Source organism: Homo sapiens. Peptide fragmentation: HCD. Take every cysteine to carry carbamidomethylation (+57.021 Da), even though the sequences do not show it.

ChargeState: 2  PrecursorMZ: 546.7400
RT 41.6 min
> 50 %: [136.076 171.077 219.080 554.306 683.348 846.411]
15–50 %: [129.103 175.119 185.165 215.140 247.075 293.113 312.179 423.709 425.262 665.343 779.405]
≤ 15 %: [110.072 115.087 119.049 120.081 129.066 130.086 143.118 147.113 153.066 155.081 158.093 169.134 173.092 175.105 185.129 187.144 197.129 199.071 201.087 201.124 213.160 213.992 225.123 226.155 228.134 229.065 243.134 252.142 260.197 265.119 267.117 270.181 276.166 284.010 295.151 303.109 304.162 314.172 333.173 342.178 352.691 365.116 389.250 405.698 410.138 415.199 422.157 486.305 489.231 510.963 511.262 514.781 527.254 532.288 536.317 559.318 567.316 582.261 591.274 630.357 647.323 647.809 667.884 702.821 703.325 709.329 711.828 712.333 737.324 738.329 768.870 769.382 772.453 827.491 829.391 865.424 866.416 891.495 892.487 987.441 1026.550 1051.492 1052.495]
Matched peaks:
- y1, 175.119
- y2, 312.179
- y3, 425.262
- y4, 554.306
- y5, 683.348
- y5(2+), 342.178
- y6, 846.411
- y6(2+), 423.709
- y7(2+), 489.231
- b2, 247.075
- b3, 410.138
- y1-17, 158.093
- y2-17, 295.151
- y5-18, 665.343
- y5-18(2+), 333.173
- y6-17, 829.391
- y6-17(2+), 415.199
- b2-18, 229.065
- a2, 219.080
- int. EI-28, 215.140
- int. EI-18, 225.123
- int. EI, 243.134
- int. YE-28, 265.119
- int. YE, 293.113
- int. YEE, 422.157
- Imm-H, 110.072
- Imm-Y, 136.076
Matches:
#1 DMYEEIHR: 90%
Modifications: none; Elemental formula: C46H69N13O16S; Calculated monoisotopic mass: 1091.4706 Da; Precursor error: -4.7 ppm; Bond coverage: 7 of 7; Taxon: Homo sapiens; Observed mass: 1091.465 Da; Order not fixed by the main ion series: none